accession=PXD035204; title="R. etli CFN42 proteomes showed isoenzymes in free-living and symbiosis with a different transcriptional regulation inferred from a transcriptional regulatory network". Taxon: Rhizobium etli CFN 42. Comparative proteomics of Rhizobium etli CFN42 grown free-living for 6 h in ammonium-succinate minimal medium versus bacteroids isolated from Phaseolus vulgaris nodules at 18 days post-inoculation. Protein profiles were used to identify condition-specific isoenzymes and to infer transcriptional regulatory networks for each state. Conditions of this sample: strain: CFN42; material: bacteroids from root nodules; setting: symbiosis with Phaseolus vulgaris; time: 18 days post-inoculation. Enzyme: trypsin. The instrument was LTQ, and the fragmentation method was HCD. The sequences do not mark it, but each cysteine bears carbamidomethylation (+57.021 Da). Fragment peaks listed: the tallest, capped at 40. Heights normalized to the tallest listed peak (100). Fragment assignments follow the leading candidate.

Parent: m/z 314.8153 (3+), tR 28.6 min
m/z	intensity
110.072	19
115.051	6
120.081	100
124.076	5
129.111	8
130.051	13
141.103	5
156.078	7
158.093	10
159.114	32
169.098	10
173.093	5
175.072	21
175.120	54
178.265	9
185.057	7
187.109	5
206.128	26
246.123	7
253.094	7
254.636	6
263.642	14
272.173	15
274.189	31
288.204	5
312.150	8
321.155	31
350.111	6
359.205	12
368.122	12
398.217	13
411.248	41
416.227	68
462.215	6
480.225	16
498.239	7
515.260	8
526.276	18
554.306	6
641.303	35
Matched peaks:
* 175.12 = y1 +R
* 274.19 = y2 +V
* 411.25 = y3 +H
* 206.13 = y3 2+
* 526.28 = y4 +D
* 263.64 = y4 2+
* 641.30 = y5 +D
* 321.16 = y5 2+
* 158.09 = y1-NH3
* 254.64 = y4-H2O 2+
* 312.15 = y5-H2O 2+
* 185.06 = b2-H2O
* 175.07 = a2
* 159.11 = internal-SV-CO
* 169.10 = internal-SV-H2O
* 187.11 = internal-SV
* 253.09 = internal-DH
* 368.12 = internal-DDH
* 110.07 = imm(H)
Rank 1: DSVDDHVR [0.99]
Elemental formula: C37H59N13O16; Explained intensity: 54%; Bond coverage: 5 of 7; Protein match: Beta-1,2-glucan production associated transmembrane protein (ndvB, Q2K345); Species: Rhizobium etli; Precursor neutral mass: 941.424 Da